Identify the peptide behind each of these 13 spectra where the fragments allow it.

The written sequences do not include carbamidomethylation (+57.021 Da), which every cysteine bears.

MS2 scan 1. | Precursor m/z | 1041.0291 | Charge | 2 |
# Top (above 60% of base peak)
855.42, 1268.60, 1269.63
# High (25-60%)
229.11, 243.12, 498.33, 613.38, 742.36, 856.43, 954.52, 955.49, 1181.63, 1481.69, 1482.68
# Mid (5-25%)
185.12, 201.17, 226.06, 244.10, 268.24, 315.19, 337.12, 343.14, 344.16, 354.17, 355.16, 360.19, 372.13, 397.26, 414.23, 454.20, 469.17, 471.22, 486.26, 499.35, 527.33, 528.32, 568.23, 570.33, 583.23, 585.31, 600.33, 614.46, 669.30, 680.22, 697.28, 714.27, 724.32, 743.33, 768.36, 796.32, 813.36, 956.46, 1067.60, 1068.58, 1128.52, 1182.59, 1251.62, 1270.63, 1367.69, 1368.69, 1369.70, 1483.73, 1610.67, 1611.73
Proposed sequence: VENQENVSNLVIEDTELK[Label:13C(6)15N(2)] 99%
Precursor mass error: +1.0 ppm; Taxon: Homo sapiens
Assignments:
268.24	y2 +LK[Label:13C(6)15N(2)]
397.26	y3 +E
498.33	y4 +T
613.38	y5 +D
742.36	y6 +E
855.42	y7 +I
954.52	y8 +V
1067.60	y9 +L
1181.63	y10 +N
1268.60	y11 +S
1367.69	y12 +V
1481.69	y13 +N
229.11	b2 +VE
343.14	b3 +N
471.22	b4 +Q
600.33	b5 +E
714.27	b6 +N
813.36	b7 +V
724.32	y6-H2O
1251.62	y11-NH3
454.20	b4-NH3
583.23	b5-NH3
697.28	b6-NH3
796.32	b7-NH3
201.17	a2
315.19	a3
499.35	y4 13C
614.46	y5 13C
743.33	y6 13C
856.43	y7 13C
955.49	y8 13C
1068.58	y9 13C
1182.59	y10 13C
1269.63	y11 13C
1368.69	y12 13C

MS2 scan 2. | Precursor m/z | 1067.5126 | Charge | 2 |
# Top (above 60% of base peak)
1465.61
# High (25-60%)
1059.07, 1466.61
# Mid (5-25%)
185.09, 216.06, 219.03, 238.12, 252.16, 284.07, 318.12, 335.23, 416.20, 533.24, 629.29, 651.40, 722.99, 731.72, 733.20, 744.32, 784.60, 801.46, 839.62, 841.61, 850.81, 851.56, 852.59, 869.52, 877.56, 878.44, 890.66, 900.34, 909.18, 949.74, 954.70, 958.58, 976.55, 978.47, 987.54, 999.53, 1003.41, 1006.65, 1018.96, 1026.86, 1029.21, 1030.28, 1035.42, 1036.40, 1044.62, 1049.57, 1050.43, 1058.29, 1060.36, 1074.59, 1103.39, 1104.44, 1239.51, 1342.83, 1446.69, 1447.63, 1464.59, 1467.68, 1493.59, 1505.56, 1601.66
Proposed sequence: SMVNTK[Label:13C(6)15N(2)]PEK[Label:13C(6)15N(2)]TEEDSEEVR[Label:13C(6)15N(4)] 99%
Precursor mass error: +0.0 ppm; Taxon: Homo sapiens
Assignments:
185.09	y1 +R[Label:13C(6)15N(4)]
284.07	y2 +V
629.29	y5 +SEE
744.32	y6 +D
1103.39	y9 +TEE
1239.51	y10 +K[Label:13C(6)15N(2)]
1465.61	y12 +PE
733.20	y12++
1601.66	y13 +K[Label:13C(6)15N(2)]
801.46	y13++
909.18	y15++ +NT
958.58	y16++ +V
219.03	b2 +SM
318.12	b3 +V
533.24	b5 +NT
1505.56	b13
1447.63	y12-H2O
651.40	b6-H2O
878.44	b8-NH3
1003.41	a9
1058.29	parent-H2O++
1104.44	y9 13C
1466.61	y12 13C

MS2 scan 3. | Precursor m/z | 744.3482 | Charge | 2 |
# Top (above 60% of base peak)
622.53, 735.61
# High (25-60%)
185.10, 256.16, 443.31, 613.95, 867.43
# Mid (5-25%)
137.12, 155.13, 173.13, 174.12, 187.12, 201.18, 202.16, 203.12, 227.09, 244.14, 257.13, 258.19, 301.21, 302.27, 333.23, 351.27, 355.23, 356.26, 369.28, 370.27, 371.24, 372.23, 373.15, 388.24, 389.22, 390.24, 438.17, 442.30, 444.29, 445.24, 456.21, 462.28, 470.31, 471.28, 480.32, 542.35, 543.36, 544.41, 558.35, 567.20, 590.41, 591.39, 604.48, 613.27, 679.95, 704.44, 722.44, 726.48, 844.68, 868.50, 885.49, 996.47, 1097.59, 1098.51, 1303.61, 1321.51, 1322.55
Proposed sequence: EDQTEYLEER[Label:13C(6)15N(4)]R[Label:13C(6)15N(4)] 99%
Precursor mass error: +1.0 ppm
Assignments:
185.10	y1 +R[Label:13C(6)15N(4)]
351.27	y2 +R[Label:13C(6)15N(4)]
480.32	y3 +E
722.44	y5 +LE
885.49	y6 +Y
443.31	y6++
558.35	y8++ +TE
622.53	y9++ +Q
679.95	y10++ +D
1303.61	b10
333.23	y2-H2O
462.28	y3-H2O
591.39	y4-H2O
704.44	y5-H2O
867.43	y6-H2O
996.47	y7-H2O
1097.59	y8-H2O
227.09	b2-H2O
355.23	b3-H2O
456.21	b4-H2O
735.61	parent-H2O++
868.50	y6-H2O 13C

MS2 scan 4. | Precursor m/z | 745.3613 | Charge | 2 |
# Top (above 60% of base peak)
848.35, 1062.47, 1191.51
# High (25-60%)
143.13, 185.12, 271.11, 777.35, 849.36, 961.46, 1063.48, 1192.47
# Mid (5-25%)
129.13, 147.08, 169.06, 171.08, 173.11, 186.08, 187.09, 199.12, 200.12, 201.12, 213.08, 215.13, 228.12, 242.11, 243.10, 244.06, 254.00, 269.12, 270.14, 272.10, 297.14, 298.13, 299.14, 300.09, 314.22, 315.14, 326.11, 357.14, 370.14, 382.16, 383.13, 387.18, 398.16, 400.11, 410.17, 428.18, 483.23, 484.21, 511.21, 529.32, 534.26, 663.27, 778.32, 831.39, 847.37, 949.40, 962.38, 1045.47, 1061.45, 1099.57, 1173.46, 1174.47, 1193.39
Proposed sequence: AGGIETIANEFSDR[Label:13C(6)15N(4)] 99%
Precursor mass error: -0.2 ppm; Taxon: Homo sapiens
Assignments:
185.12	y1 +R[Label:13C(6)15N(4)]
387.18	y3 +SD
534.26	y4 +F
663.27	y5 +E
777.35	y6 +N
848.35	y7 +A
961.46	y8 +I
1062.47	y9 +T
1191.51	y10 +E
129.13	b2 +AG
186.08	b3 +G
299.14	b4 +I
428.18	b5 +E
529.32	b6 +T
370.14	y3-NH3
831.39	y7-NH3
1045.47	y9-NH3
169.06	b3-NH3
410.17	b5-H2O
511.21	b6-H2O
271.11	a4
1173.46	b12-NH3 or y10-H2O
778.32	y6 13C
849.36	y7 13C
962.38	y8 13C
1063.48	y9 13C
1192.47	y10 13C

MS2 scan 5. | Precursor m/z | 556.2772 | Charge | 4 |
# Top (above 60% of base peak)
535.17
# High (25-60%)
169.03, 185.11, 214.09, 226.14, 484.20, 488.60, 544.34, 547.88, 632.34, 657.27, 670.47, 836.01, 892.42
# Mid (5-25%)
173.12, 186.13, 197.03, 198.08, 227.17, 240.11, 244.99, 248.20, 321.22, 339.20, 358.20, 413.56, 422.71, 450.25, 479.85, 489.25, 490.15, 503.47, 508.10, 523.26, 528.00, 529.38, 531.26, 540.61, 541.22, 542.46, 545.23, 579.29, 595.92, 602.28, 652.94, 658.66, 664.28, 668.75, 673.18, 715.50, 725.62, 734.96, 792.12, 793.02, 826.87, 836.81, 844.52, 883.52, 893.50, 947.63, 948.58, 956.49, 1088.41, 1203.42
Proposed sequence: VNPQISDEK[Label:13C(6)15N(2)]DEDEK[Label:13C(6)15N(2)]EEK[Label:13C(6)15N(2)]R[Label:13C(6)15N(4)] 99%
Precursor mass error: -0.1 ppm; Taxon: Homo sapiens
Assignments:
185.11	y1 +R[Label:13C(6)15N(4)]
321.22	y2 +K[Label:13C(6)15N(2)]
450.25	y3 +E
226.14	y3++
579.29	y4 +E
715.50	y5 +K[Label:13C(6)15N(2)]
358.20	y5++
844.52	y6 +E
422.71	y6++
1088.41	y8 +ED
1203.42	y9 +D
602.28	y9++
670.47	y10++ +K[Label:13C(6)15N(2)]
734.96	y11++ +E
836.01	y13++ +SD
892.42	y14++ +I
956.49	y15++ +Q
214.09	b2 +VN
632.34	b11++
947.63	y15-H2O++
197.03	b2-NH3
535.17	b5-NH3
883.52	b8 or y14-H2O++

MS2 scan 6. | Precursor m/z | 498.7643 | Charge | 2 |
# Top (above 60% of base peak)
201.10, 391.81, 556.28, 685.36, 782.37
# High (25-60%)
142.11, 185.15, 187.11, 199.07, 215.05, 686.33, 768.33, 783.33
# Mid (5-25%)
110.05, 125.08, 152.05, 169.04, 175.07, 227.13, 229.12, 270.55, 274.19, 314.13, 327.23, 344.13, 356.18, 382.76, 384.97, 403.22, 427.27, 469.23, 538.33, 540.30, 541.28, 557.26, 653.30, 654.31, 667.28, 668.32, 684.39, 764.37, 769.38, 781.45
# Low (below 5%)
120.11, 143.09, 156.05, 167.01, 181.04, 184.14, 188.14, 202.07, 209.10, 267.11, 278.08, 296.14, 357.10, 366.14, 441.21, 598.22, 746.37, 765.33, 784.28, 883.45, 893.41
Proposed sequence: LTPEEIER[Label:13C(6)15N(4)] 99%
Precursor mass error: -2.3 ppm
Assignments:
185.15	y1 +R[Label:13C(6)15N(4)]
314.13	y2 +E
427.27	y3 +I
556.28	y4 +E
685.36	y5 +E
782.37	y6 +P
391.81	y6++
883.45	y7 +T
215.05	b2 +LT
441.21	b4 +PE
296.14	y2-H2O
538.33	y4-H2O
667.28	y5-H2O
764.37	y6-H2O
187.11	a2
557.26	y4 13C
686.33	y5 13C
783.33	y6 13C

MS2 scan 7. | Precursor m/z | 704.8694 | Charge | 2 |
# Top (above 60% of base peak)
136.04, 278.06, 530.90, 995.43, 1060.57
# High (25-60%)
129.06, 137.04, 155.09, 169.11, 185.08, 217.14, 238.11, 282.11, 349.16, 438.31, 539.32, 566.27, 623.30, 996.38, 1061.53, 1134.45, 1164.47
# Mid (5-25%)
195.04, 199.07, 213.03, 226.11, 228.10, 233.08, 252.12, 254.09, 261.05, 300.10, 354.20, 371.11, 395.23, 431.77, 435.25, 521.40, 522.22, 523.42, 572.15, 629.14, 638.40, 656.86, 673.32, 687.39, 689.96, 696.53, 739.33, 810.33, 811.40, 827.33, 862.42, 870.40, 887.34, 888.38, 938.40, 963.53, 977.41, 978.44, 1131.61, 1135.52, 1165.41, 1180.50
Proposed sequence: YNAPTSHVTPSVK[Label:13C(6)15N(2)] 99%
Precursor mass error: +0.3 ppm; Taxon: Homo sapiens
Assignments:
155.09	y1 +K[Label:13C(6)15N(2)]
254.09	y2 +V
438.31	y4 +PS
539.32	y5 +T
638.40	y6 +V
862.42	y8 +SH
431.77	y8++
963.53	y9 +T
1060.57	y10 +P
530.90	y10++
1131.61	y11 +A
566.27	y11++
623.30	y12++ +N
278.06	b2 +YN
349.16	b3 +A
870.40	b8
261.05	b2-NH3
1061.53	y10 13C

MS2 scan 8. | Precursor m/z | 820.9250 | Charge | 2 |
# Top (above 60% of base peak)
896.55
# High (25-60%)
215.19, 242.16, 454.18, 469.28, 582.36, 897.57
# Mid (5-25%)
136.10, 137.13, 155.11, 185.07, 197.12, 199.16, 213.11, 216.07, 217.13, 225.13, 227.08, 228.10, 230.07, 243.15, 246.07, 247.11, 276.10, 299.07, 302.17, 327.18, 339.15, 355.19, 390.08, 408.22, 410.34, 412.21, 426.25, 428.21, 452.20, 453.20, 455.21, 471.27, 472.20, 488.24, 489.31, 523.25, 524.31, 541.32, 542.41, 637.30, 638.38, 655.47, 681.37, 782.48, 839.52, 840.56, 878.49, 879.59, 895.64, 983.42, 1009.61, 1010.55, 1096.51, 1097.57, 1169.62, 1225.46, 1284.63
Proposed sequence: EINDCIGGTVLNISK[Label:13C(6)15N(2)] 99%
Precursor mass error: +1.4 ppm; Taxon: Homo sapiens
Assignments:
155.11	y1 +K[Label:13C(6)15N(2)]
242.16	y2 +S
355.19	y3 +I
469.28	y4 +N
582.36	y5 +L
681.37	y6 +V
782.48	y7 +T
839.52	y8 +G
896.55	y9 +G
1009.61	y10 +I
1169.62	y11 +C
1284.63	y12 +D
243.15	b2 +EI
472.20	b4 +ND
137.13	y1-H2O
452.20	y4-NH3
878.49	y9-H2O
339.15	b3-H2O
454.18	b4-H2O
215.19	a2
225.13	b2-H2O or y2-NH3
840.56	y8 13C
897.57	y9 13C
1010.55	y10 13C

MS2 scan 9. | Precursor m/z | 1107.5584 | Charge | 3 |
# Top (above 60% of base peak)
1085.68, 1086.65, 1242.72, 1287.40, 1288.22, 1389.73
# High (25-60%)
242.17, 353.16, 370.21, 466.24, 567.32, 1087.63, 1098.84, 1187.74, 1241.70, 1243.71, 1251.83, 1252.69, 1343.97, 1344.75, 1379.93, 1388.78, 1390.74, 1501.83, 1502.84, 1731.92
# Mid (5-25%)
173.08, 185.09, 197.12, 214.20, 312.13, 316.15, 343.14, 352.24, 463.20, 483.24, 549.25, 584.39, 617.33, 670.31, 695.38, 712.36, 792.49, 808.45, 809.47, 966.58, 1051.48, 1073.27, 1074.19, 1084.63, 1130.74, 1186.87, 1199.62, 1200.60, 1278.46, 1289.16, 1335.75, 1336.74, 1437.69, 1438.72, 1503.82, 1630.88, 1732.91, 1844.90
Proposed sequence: no reliable match

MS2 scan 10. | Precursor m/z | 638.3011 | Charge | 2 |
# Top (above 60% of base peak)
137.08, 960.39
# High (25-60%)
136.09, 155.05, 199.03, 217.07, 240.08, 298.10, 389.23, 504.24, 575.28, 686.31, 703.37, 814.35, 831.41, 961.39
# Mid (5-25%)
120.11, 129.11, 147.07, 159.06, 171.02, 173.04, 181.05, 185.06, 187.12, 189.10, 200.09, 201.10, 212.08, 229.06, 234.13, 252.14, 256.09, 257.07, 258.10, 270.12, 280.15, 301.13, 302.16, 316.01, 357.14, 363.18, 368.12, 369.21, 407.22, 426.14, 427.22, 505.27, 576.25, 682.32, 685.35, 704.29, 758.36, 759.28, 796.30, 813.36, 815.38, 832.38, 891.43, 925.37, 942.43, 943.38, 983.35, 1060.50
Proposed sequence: ESVEQQADSFK[Label:13C(6)15N(2)] 99%
Precursor mass error: +0.5 ppm; Taxon: Homo sapiens
Assignments:
155.05	y1 +K[Label:13C(6)15N(2)]
302.16	y2 +F
389.23	y3 +S
504.24	y4 +D
575.28	y5 +A
703.37	y6 +Q
831.41	y7 +Q
960.39	y8 +E
217.07	b2 +ES
316.01	b3 +V
137.08	y1-H2O
685.35	y6-H2O
686.31	y6-NH3
813.36	y7-H2O
942.43	y8-H2O
199.03	b2-H2O
298.10	b3-H2O
427.22	b4-H2O
189.10	a2
120.11	F immonium
505.27	y4 13C
576.25	y5 13C
704.29	y6 13C
832.38	y7 13C
961.39	y8 13C

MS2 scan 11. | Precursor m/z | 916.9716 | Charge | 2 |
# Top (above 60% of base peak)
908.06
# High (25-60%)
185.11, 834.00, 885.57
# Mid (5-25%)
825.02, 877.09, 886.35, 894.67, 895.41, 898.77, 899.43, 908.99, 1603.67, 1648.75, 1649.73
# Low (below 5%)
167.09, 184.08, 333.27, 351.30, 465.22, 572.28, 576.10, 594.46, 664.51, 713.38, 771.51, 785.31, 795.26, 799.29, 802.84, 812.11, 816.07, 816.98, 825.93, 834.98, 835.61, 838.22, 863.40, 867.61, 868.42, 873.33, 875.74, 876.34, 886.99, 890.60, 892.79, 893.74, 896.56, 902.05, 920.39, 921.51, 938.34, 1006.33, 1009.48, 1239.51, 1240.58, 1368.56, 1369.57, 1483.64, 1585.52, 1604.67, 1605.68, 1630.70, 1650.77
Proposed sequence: R[Label:13C(6)15N(4)]LQSIGTENTEENR[Label:13C(6)15N(4)]R[Label:13C(6)15N(4)] 99%
Precursor mass error: +0.4 ppm; Taxon: Homo sapiens
Assignments:
185.11	y1 +R[Label:13C(6)15N(4)]
465.22	y3 +NR[Label:13C(6)15N(4)]
938.34	y7
834.00	y14++
895.41	b8
1009.48	b9 +N
1239.51	b11 +TE
1368.56	b12 +E
1648.75	b14 +NR[Label:13C(6)15N(4)]
1630.70	b14-H2O
825.02	b14++ or y14-H2O++
908.06	parent-H2O++
896.56	b8 13C
1240.58	b11 13C
1369.57	b12 13C

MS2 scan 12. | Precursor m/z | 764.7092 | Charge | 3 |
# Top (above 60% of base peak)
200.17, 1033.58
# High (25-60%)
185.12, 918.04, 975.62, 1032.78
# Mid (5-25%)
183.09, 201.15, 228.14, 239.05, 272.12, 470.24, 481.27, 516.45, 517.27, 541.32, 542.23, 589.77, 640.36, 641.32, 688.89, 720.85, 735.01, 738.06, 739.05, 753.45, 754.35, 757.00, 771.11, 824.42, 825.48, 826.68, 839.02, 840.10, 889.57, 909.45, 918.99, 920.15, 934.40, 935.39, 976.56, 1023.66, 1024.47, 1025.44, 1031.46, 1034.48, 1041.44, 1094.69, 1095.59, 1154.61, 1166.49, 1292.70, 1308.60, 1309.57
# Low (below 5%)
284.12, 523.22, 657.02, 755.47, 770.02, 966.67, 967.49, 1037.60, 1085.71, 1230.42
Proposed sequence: NIDDGTSDR[Label:13C(6)15N(4)]PYSHALVAGIDR[Label:13C(6)15N(4)] 99%
Precursor mass error: +0.5 ppm; Taxon: Homo sapiens
Assignments:
185.12	y1 +R[Label:13C(6)15N(4)]
470.24	y4 +GID
541.32	y5 +A
640.36	y6 +V
753.45	y7 +L
824.42	y8 +A
481.27	y9++ +H
1308.60	y12 +PYS
738.06	y13++ +R[Label:13C(6)15N(4)]
839.02	y15++ +SD
889.57	y16++ +T
918.04	y17++ +G
975.62	y18++ +D
1032.78	y19++ +D
228.14	b2 +NI
735.01	b13++
523.22	y5-H2O
200.17	a2
1024.47	y19-NH3++ or y19-H2O++
641.32	y6 13C
754.35	y7 13C
825.48	y8 13C
1309.57	y12 13C

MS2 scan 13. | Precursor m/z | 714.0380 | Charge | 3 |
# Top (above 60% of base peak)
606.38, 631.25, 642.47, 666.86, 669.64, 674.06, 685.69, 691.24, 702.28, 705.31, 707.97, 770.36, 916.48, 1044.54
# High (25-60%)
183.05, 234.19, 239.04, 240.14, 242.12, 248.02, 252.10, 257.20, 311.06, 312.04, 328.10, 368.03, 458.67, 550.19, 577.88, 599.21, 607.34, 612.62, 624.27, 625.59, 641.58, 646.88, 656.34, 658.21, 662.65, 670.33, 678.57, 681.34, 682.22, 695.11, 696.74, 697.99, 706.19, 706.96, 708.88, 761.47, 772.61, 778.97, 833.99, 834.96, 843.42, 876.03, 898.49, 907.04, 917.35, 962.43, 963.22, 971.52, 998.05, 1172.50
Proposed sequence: QAQQQQQQQQGSR[Label:13C(6)15N(4)]PPGLSK[Label:13C(6)15N(2)] 98%
Precursor mass error: +1.0 ppm; Taxon: Homo sapiens
Assignments:
242.12	y2 +SK[Label:13C(6)15N(2)]
606.38	y6
772.61	y7 +R[Label:13C(6)15N(4)]
916.48	y9 +GS
458.67	y9++
1044.54	y10 +Q
1172.50	y11 +Q
778.97	y14++ +QQQ
843.42	y15++ +Q
907.04	y16++ +Q
328.10	b3 +QAQ
612.62	b10++
641.58	b11++ +G
599.21	y16-H2O+++
607.34	y6 13C
917.35	y9 13C

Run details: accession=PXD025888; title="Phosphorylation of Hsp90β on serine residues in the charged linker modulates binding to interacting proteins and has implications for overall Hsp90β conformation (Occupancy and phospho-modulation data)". Sample origin: Homo sapiens. Spectra from Orbitrap Fusion. Fragment tolerance: 0.5 m/z.